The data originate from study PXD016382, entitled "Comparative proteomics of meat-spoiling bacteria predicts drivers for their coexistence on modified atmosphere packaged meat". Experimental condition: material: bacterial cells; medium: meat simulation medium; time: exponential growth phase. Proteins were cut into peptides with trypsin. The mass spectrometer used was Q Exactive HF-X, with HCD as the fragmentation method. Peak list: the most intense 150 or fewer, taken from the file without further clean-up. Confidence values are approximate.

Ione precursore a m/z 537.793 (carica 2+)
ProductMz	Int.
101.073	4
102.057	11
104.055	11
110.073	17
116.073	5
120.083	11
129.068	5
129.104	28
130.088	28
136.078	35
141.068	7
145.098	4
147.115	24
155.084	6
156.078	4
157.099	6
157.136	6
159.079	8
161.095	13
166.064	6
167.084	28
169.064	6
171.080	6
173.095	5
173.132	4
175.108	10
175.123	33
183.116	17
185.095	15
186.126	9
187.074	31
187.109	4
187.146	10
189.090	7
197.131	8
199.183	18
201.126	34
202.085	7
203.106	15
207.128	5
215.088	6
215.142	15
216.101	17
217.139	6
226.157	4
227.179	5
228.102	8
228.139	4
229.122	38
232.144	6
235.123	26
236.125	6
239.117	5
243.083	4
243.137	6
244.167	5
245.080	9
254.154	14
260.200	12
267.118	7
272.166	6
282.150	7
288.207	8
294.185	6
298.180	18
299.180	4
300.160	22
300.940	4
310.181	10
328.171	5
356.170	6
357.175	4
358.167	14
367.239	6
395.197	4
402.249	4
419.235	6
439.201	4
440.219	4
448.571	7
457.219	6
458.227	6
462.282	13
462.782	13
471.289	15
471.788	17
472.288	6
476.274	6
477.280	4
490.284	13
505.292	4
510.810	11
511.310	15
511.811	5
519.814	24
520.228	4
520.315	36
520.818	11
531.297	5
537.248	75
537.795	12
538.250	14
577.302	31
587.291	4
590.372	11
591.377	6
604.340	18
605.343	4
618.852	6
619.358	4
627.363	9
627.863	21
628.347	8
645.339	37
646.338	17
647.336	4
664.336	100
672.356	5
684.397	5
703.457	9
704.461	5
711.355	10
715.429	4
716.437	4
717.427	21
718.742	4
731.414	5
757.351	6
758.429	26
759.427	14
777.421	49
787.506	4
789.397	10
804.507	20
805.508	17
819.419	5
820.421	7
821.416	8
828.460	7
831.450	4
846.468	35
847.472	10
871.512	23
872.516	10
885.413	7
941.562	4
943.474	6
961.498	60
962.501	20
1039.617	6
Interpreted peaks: 147.115 is y1, 260.200 is y2, 604.340 is y5, 717.427 is y6, 846.468 is y7, 961.498 is y8, 229.122 is b2, 358.167 is b3, 129.104 is y1-18, 130.088 is y1-17, 828.460 is y7-18, 201.126 is a2, 537.795 is precursor^2+, 102.057 is imm E, 605.343 is y5 isotope, 847.472 is y7 isotope, 962.501 is y8 isotope
ID: IDELNTELK (confidence 99%)
Modifications: none
Formula: C46H79N11O18
Intensity explained: 20%
Cleavages seen: 6 of 8
Protein: Serine acetyltransferase (cysE, A0A1D2KCX0)
Residues: 188-196
Organism: Brochothrix thermosphacta
Measured neutral mass: 1073.571 Da
Probably mixed in: EGIISSSIDR, charge 2, m/z 538.79; its peaks: 175.123 is y1, 187.074 is b2, 300.160 is b3, 577.302 is y5, 664.336 is y6, 777.421 is y7